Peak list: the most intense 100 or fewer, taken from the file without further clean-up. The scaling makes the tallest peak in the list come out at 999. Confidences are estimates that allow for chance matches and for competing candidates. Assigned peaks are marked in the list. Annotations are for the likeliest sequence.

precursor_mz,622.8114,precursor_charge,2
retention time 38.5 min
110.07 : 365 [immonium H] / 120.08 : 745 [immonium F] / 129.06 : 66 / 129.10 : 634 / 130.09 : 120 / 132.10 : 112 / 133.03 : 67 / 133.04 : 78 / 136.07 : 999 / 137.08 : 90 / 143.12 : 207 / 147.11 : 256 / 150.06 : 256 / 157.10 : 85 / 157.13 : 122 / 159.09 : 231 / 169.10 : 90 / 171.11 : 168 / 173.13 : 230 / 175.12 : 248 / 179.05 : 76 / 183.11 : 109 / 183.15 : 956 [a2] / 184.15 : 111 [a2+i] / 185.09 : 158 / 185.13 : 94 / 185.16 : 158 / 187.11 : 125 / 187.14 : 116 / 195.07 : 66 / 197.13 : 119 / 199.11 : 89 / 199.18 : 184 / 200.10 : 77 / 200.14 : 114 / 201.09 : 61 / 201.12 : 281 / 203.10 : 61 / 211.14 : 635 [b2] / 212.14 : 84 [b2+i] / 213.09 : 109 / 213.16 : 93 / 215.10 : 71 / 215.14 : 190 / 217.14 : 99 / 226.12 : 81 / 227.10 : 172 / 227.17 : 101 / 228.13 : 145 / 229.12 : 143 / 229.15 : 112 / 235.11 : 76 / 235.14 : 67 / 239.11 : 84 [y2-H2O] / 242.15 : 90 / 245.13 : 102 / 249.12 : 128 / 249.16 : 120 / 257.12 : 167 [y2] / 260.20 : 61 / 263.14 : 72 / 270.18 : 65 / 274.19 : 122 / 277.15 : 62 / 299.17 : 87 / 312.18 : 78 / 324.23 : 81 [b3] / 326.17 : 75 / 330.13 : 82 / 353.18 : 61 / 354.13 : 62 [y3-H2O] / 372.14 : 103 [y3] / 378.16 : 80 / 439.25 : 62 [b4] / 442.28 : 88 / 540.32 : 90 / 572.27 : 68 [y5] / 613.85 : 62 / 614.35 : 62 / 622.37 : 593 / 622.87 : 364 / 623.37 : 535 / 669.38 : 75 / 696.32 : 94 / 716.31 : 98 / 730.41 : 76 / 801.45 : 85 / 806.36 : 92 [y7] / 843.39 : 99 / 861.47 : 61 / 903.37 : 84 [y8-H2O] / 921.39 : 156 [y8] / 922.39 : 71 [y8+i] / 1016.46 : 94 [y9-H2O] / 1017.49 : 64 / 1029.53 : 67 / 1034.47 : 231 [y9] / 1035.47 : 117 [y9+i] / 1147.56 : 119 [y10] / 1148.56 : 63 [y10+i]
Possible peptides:
1) PLLDSFTVDHT, 99%
Mods: none; Elemental formula: C56H85N13O19; Bonds covered: 7 of 10; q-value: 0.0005; Precursor neutral mass: 1243.608 Da; Specificity: one end was not made by the enzyme; Stretches of unproven order: S5-F6, T7-V8, H10-T11

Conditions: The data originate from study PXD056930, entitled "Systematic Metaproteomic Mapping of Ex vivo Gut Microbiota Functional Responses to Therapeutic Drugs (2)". Experimental condition: organism: human gut metagenome; material: feces (ex vivo cultured gut microbiota). Digestion enzyme: trypsin. Precursors were fragmented using HCD; instrument: Orbitrap Exploris 480.